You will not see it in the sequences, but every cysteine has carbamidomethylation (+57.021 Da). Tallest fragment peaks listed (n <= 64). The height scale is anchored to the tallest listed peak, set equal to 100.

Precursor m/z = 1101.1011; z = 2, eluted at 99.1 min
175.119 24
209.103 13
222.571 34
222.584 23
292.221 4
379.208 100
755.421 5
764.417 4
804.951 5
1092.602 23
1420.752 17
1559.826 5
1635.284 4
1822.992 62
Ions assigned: 175.119 is y1, 1420.752 is y13, 209.103 is b2, 379.208 is b4, 1822.992 is b17, 1559.826 is y14-NH3, 764.417 is b7-NH3
Top hit: HAVAFVRPVSVAFEVVNGFR
Confidence: probable
Other contenders: none
Chemical formula: C103H157N29O25; Theoretical neutral mass: 2200.1905 Da; Precursor mass error: -1.3 ppm; Bond coverage: 5 of 19; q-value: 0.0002; From protein: Thiol protease aleurain-like (KK1_004115, A0A151SSL6); Position in protein: 258-277; Taxon: Cajanus cajan

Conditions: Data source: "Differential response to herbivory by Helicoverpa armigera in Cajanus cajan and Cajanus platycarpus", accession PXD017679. Source organism: Cajanus cajan. Conditions of this sample: material: leaf. The enzyme used for digestion was trypsin. Source instrument: Q Exactive HF.